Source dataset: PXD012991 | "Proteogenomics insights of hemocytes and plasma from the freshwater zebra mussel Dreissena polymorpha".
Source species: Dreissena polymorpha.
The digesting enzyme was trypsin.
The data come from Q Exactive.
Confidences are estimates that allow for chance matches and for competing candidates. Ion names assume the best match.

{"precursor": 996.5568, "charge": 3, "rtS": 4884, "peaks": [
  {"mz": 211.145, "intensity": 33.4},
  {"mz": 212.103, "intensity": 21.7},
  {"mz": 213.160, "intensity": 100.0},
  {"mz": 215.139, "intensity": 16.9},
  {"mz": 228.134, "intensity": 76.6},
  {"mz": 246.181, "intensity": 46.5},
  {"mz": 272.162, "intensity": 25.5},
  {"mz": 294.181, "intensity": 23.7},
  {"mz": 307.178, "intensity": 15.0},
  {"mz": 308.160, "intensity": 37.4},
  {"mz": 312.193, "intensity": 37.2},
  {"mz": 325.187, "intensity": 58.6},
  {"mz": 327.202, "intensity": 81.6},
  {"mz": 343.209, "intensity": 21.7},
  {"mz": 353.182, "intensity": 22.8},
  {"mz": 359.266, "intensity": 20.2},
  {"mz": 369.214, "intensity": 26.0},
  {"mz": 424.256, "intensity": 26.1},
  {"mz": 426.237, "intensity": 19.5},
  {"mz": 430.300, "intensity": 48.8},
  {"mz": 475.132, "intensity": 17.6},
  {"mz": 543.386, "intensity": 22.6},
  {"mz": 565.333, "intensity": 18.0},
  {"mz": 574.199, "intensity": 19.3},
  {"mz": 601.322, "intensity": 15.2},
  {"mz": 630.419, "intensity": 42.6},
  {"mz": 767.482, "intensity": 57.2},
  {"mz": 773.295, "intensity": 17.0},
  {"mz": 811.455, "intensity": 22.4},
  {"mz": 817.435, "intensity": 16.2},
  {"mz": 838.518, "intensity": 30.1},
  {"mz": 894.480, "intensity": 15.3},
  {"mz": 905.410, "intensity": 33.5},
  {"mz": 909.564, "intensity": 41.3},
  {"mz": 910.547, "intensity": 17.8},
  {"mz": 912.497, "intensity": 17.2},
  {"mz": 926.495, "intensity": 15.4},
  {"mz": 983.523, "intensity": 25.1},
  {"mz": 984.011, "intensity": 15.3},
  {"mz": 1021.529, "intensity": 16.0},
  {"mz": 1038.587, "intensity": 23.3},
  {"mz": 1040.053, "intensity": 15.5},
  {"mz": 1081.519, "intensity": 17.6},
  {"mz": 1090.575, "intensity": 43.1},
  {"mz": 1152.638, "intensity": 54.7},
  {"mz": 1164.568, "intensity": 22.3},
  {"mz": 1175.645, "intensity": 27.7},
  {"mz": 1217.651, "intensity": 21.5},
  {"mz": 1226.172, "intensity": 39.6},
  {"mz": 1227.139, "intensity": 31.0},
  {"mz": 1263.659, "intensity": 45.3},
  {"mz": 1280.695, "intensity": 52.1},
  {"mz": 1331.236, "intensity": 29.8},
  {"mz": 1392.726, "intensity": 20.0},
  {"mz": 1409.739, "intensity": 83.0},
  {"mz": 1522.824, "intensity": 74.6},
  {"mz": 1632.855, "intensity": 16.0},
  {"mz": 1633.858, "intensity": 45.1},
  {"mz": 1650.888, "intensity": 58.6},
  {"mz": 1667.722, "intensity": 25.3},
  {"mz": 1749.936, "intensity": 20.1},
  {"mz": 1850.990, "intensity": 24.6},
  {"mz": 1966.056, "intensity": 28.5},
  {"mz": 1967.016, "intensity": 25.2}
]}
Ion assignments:
246.181  y2
359.266  y3
430.300  y4
543.386  y5
630.419  y6
767.482  y7
838.518  y8
909.564  y9
1038.587  y10
1152.638  y11
1280.695  y12
1409.739  y13
1522.824  y14
1650.888  y15
1749.936  y16
1850.990  y17
1966.056  y18
983.523  y18++
1040.053  y19++
1090.575  y20++
1175.645  y22++
1226.172  y23++
1331.236  y25++
213.160  b2
327.202  b3
424.256  b4
1263.659  y12-NH3
1392.726  y13-NH3
1632.855  y15-H2O
1633.858  y15-NH3
817.435  y15-NH3++
1217.651  y23-NH3++
211.145  internal PI
212.103  internal NP
215.139  internal IT
228.134  internal IN
272.162  internal ITG
294.181  internal PIT-H2O
312.193  internal PIT
325.187  internal INP
369.214  internal PITG
426.237  internal NPIT
Leading candidate: VINPITGLTLDTVQLEQNEAAHSIAIVK [0.99]
Chemical formula: C132H223N35O43
Calculated mass: 2986.6339 Da
Matched intensity: 78%
Species: Dreissena polymorpha
Observed mass: 2986.649 Da
Residues whose order the peaks leave open: V1-I2, G7-L8, V27-K28